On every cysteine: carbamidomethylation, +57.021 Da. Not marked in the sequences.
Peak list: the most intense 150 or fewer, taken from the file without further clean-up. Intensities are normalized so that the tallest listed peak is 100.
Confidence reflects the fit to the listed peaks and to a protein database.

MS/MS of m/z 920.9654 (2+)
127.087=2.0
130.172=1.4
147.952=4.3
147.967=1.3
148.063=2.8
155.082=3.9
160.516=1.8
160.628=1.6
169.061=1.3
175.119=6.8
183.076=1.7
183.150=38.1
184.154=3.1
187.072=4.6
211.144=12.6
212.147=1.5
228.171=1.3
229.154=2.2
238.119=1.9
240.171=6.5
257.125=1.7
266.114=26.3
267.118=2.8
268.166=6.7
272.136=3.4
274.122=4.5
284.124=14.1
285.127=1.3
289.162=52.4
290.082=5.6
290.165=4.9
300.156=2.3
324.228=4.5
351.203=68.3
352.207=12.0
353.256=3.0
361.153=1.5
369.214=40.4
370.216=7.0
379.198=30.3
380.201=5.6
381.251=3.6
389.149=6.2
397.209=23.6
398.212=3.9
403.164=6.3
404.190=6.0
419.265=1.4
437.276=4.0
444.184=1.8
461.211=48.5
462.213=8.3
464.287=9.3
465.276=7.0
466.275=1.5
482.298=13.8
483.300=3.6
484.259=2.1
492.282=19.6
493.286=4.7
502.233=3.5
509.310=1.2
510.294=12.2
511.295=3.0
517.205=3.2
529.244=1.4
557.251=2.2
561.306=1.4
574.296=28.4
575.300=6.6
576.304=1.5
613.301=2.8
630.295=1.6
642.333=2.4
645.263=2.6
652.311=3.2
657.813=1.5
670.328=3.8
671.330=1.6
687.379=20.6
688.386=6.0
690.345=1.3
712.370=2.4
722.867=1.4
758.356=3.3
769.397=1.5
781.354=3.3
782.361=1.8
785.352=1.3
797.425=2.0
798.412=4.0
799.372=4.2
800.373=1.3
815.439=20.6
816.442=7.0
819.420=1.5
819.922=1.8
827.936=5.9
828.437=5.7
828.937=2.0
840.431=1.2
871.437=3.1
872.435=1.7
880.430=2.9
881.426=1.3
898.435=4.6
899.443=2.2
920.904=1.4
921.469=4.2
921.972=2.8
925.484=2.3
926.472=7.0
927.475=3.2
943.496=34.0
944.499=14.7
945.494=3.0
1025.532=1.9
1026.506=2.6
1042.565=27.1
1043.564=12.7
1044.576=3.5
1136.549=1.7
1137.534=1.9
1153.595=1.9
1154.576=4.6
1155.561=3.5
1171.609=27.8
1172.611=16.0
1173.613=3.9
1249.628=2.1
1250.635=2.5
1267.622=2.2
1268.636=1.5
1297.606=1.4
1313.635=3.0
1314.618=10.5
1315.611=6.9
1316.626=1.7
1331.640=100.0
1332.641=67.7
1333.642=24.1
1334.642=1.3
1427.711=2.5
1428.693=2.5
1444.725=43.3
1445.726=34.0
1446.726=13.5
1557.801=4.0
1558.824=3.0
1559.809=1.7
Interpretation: EGPIICEVQQLLGDNR
Reliability: very high, 99%
Mods: only the fixed ones | Precursor mass error: +0.7 ppm | Bonds covered: 14 of 15 | Species: Ectocarpus siliculosus | Residues whose order the peaks leave open: E1-G2
Fragment matches:
- 175.119: y1
- 289.162: y2
- 404.190: y3
- 461.211: y4
- 574.296: y5
- 687.379: y6
- 815.439: y7
- 943.496: y8
- 1042.565: y9
- 1171.609: y10
- 1331.640: y11
- 1444.725: y12
- 722.867: y12^2
- 1557.801: y13
- 827.936: y14^2
- 187.072: b2
- 284.124: b3
- 397.209: b4
- 510.294: b5
- 670.328: b6
- 799.372: b7
- 898.435: b8
- 272.136: y2-NH3
- 444.184: y4-NH3
- 797.425: y7-H2O
- 798.412: y7-NH3
- 925.484: y8-H2O
- 926.472: y8-NH3
- 1025.532: y9-NH3
- 1153.595: y10-H2O
- 1154.576: y10-NH3
- 1313.635: y11-H2O
- 1314.618: y11-NH3
- 657.813: y11-NH3^2
- 819.420: y14-NH3^2
- 169.061: b2-H2O
- 266.114: b3-H2O
- 379.198: b4-H2O
- 492.282: b5-H2O
- 652.311: b6-H2O
- 781.354: b7-H2O
- 880.430: b8-H2O
- 1136.549: b10-H2O
- 1137.534: b10-NH3
- 1249.628: b11-H2O
- 369.214: a4
- 482.298: a5
- 642.333: a6
- 127.087: int GP-CO
- 155.082: int GP
- 183.150: int PI-CO
- 211.144: int PI
- 257.125: int QQ
- 268.166: int GPI
- 274.122: int IC
- 290.082: int CE
- 324.228: int PII
- 381.251: int GPII
- 389.149: int CEV
- 403.164: int ICE
- 484.259: int PIIC
- 502.233: int ICEV
- 517.205: int CEVQ
- 613.301: int PIICE
- 712.370: int PIICEV
- 184.154: int PI-CO M+1
- 212.147: int PI M+1
- 267.118: b3-H2O M+1
- 285.127: b3 M+1
- 290.165: y2 M+1
- 370.216: a4 M+1
- 380.201: b4-H2O M+1
- 398.212: b4 M+1
- 462.213: y4 M+1
- 483.300: a5 M+1
- 493.286: b5-H2O M+1
- 511.295: b5 M+1
- 575.300: y5 M+1
- 576.304: y5 M+2
- 671.330: b6 M+1
- 688.386: y6 M+1
- 782.361: b7-H2O M+1
- 800.373: b7 M+1
- 816.442: y7 M+1
- 819.922: y14-NH3^2 M+1
- 828.437: y14^2 M+1
- 828.937: y14^2 M+2
- 881.426: b8-H2O M+1
- 899.443: b8 M+1
- 927.475: y8-NH3 M+1
- 944.499: y8 M+1
- 945.494: y8 M+2
- 1043.564: y9 M+1
- 1044.576: y9 M+2
- 1172.611: y10 M+1
- 1173.613: y10 M+2
- 1250.635: b11-H2O M+1
- 1315.611: y11-NH3 M+1
- 1332.641: y11 M+1
- 1333.642: y11 M+2
- 1334.642: y11 M+3
- 1445.726: y12 M+1
- 1446.726: y12 M+2

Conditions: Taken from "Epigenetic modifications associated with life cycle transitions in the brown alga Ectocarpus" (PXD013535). Sample species: Ectocarpus siliculosus. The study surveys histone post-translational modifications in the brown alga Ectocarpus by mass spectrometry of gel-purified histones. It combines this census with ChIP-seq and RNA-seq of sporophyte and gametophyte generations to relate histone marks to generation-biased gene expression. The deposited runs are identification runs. Sample conditions: strain: Ec32; material: histones from isolated nuclei; extract: acid-extracted histones, SDS-PAGE gel band, protease digest. The digest was prepared with trypsin. Fragment spectra were generated by HCD and measured on Q Exactive HF-X.